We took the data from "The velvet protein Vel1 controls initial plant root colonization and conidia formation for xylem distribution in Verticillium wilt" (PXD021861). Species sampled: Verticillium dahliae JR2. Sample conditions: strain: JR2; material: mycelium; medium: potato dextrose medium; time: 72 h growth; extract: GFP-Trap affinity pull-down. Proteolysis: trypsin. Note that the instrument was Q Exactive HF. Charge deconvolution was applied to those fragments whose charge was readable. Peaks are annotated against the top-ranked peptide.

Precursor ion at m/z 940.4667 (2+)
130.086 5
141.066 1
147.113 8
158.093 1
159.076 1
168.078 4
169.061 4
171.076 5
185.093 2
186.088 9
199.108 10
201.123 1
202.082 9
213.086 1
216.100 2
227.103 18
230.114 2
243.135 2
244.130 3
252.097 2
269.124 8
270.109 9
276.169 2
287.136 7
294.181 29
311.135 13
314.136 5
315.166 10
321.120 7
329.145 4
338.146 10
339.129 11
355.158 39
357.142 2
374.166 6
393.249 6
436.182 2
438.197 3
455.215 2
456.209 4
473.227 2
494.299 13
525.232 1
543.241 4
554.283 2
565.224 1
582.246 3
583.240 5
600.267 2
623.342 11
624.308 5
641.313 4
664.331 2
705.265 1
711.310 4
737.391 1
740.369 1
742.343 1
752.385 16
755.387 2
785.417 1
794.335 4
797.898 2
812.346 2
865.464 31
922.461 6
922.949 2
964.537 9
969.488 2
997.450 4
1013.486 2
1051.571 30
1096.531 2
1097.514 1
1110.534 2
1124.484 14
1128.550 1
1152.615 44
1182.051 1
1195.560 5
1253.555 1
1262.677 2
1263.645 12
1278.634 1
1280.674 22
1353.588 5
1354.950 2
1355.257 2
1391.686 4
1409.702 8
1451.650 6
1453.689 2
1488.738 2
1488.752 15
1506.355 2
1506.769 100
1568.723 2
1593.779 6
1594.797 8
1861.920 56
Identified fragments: 147.113 y1 +K, 294.181 y2 +F, 393.249 y3 +V, 494.299 y4 +T, 623.342 y5 +E, 752.385 y6 +E, 865.464 y7 +L, 964.537 y8 +V, 1051.571 y9 +S, 1152.615 y10 +T, 1280.674 y11 +Q, 1409.702 y12 +E, 1506.769 y13 +P, 1593.779 y14 +S, 186.088 b2 +QG, 287.136 b3 +T, 374.166 b4 +S, 600.267 b6 +PE, 1128.550 b11, 130.086 y1-17, 276.169 y2-18, 1262.677 y11-18, 1263.645 y11-17, 1391.686 y12-18, 1488.752 y13-18, 168.078 b2-18, 169.061 b2-17, 269.124 b3-18, 270.109 b3-17, 357.142 b4-17, 582.246 b6-18, 583.240 b6-17, 812.346 b8-17, 997.450 b10-18, 1110.534 b11-18, 1568.723 b15-18, 158.093 a2, 141.066 int. GT-18, 159.076 int. GT, 185.093 int. SP, 199.108 int. PE-28, 201.123 int. TV, 227.103 int. PE, 230.114 int. QT, 243.135 int. LE, 314.136 int. SPE, 355.158 int. PEQ, 456.209 int. PEQT, 473.227 int. LEET, 543.241 int. PEQTS
Top candidate: QGTSPEQTSVLEETVFK (very strong)
Precursor mass error: -1.2 ppm
Share of listed intensity explained: 69%
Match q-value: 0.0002
Precursor neutral mass: 1878.919 Da
Residues the ladder does not order: Q1-G2